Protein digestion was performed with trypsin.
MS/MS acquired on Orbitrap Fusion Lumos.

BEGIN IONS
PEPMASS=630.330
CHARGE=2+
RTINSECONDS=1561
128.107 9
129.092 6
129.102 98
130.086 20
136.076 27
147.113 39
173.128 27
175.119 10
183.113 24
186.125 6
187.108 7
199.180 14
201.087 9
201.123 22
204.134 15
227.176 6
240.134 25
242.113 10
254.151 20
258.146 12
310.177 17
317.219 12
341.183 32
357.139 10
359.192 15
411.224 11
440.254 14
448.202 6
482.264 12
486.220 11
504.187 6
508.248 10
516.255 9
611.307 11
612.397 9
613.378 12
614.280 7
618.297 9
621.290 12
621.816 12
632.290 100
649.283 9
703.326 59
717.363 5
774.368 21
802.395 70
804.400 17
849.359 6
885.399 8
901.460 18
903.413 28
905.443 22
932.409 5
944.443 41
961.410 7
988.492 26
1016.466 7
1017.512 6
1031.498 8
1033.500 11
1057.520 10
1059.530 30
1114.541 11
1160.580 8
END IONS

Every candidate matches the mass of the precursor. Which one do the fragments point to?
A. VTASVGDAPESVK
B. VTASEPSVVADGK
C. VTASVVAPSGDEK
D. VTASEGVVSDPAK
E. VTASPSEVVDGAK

C (VTASVVAPSGDEK). Matching the b and y ions to the spectrum gives 8 for A, 8 for B, 11 for C, 7 for D and 9 for E.

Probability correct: 99%
Marked peaks: 129.102 [y1-H2O], 130.086 [y1-NH3], 147.113 [y1], 173.128 [a2], 183.113 [b2-H2O], 187.108 [internal-SV], 201.123 [b2], 242.113 [internal-PSG], 254.151 [b3-H2O], 258.146 [y2-H2O], 341.183 [b4-H2O], 357.139 [internal-PSGD], 359.192 [b4], 440.254 [b5-H2O], 448.202 [y4], 614.280 [y6-H2O], 621.816 [precursor-NH3 2+], 632.290 [y6], 703.326 [y7], 802.395 [y8], 901.460 [y9], 988.492 [y10], 1059.530 [y11], 1160.580 [y12]